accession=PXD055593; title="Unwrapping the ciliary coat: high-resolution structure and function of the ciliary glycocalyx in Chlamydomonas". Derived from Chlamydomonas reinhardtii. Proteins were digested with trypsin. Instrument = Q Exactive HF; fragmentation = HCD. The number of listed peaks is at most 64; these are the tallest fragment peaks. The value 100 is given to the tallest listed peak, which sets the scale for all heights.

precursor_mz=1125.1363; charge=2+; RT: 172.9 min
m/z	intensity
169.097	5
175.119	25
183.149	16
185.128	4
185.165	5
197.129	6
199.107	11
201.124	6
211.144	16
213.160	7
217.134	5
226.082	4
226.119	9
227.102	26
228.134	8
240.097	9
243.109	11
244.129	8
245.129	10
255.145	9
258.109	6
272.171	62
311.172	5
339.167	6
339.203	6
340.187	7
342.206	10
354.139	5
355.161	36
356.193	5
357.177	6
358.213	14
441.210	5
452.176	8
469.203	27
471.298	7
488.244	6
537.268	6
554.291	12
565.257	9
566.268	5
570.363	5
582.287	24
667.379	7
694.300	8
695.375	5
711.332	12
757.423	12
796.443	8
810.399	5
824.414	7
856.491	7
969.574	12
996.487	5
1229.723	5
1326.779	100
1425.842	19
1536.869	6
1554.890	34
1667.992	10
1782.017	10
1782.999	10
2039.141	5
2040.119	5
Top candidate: IPEQNIEVPFLLVGLVSEPR
Confidence: 99%
Modified residues: none | Elemental formula: C104H169N25O30 | Calculated monoisotopic mass: 2248.2467 Da | Cleavages seen: 14 of 19 | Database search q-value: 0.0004 | Organism: Chlamydomonas reinhardtii | Neutral mass: 2248.258 Da | Stretches of unproven order: I1-P2, F10-L11, G14-V16, S17-E18
Explained peaks:
y1+: 175.119
a2+: 183.149
internal LV-CO: 185.165
internal VP: 197.129
internal PE-CO: 199.107
b2+: 211.144
internal LV: 213.160
internal PF-CO: 217.134
internal PE: 227.102
internal NI: 228.134
internal EQ-H2O: 240.097
internal QN: 243.109
internal PF: 245.129
y2-NH3+: 255.145
internal EQ: 258.109
y2+: 272.171
internal NIE-H2O: 339.167
b3+: 340.187
internal PEQ: 355.161
internal QNI: 356.193
internal NIE: 357.177
internal PFL: 358.213
internal PEQN: 469.203
internal PFLL: 471.298
y4+: 488.244
a5+: 554.291
b5-NH3+: 565.257
internal PFLLV: 570.363
b5+: 582.287
a6+: 667.379
b6+: 695.375
internal PEQNIE: 711.332
y7+: 757.423
b7+: 824.414
y8+: 856.491
y9+: 969.574
y11+: 1229.723
y12+: 1326.779
y13+: 1425.842
y14-H2O+: 1536.869
y14+: 1554.890
y15+: 1667.992
y16+: 1782.017
y18+: 2039.141